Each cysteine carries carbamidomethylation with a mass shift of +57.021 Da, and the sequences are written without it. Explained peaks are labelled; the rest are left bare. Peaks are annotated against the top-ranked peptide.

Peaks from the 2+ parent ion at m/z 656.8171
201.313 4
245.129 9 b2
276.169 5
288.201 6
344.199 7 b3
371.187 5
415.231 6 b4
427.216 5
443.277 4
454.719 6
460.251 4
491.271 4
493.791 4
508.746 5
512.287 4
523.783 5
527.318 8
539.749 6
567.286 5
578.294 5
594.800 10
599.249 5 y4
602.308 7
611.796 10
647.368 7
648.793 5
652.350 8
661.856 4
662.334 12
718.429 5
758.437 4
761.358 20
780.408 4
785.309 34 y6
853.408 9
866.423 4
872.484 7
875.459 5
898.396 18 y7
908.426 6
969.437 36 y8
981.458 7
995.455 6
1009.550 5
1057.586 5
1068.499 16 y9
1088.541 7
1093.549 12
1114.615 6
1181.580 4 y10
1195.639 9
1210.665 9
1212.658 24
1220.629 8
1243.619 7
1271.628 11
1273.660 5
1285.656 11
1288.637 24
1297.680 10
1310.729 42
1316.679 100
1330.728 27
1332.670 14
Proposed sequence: MLVALGECYEK
Conf.: 0.99
Elemental formula: C57H93N13O18S2
Theoretical neutral mass: 1311.6203 Da
Mass error: -0.5 ppm
Bonds covered: 6 of 10
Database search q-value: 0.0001
Measured neutral mass: 1311.620 Da
Residues the ladder does not order: G6-E7, C8-K11

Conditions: This one is from Mus musculus. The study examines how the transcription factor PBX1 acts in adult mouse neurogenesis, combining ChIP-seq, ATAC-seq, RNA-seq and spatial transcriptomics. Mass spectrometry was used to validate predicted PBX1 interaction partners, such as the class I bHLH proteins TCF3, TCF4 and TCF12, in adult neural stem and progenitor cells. The proteins underwent trypsin digestion. Source instrument: timsTOF Pro 2. The peak lists were processed by MaxQuant, which moves fragments of known charge to their 1+ m/z.